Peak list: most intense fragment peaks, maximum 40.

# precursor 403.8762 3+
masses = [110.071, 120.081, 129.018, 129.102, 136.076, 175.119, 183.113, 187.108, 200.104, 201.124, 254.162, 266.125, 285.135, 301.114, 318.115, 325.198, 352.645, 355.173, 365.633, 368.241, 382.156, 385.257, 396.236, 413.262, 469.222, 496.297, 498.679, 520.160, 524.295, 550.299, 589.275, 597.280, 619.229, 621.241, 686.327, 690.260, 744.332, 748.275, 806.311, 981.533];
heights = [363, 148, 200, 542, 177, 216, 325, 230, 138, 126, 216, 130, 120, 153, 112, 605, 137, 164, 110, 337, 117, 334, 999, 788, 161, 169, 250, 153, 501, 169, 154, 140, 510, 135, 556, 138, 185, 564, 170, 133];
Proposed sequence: RPAAQPSFHQA (99%)
Mods: none
Monoisotopic mass: 1208.6051 Da
Explained intensity: 43%
Bond coverage: 6 of 10
Protein match: BAG family molecular chaperone regulator 3 (BAG3, O95817)
Stretches of unproven order: R1-P2, S7-F8, H9-A11
Peak annotations: 110.071 (immonium H), 120.081 (immonium F), 200.104 (y2-H2O), 254.162 (b2), 325.198 (b3), 355.173 (y3), 368.241 (a4), 396.236 (b4), 469.222 (internal PSFH), 496.297 (a5), 524.295 (b5), 589.275 (y5), 597.280 (internal PSFHQ), 686.327 (y6)

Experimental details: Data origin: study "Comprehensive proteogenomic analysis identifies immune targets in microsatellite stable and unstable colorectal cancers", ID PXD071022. The sample under study is from Homo sapiens. The sample: material: primary tumor tissue (colon); clinical group: colorectal adenocarcinoma; extract: HLA class I peptides (W6/32 immunoprecipitation). The peptides were analyzed without enzymatic digestion. Measurements were performed with Orbitrap Ascend as the instrument.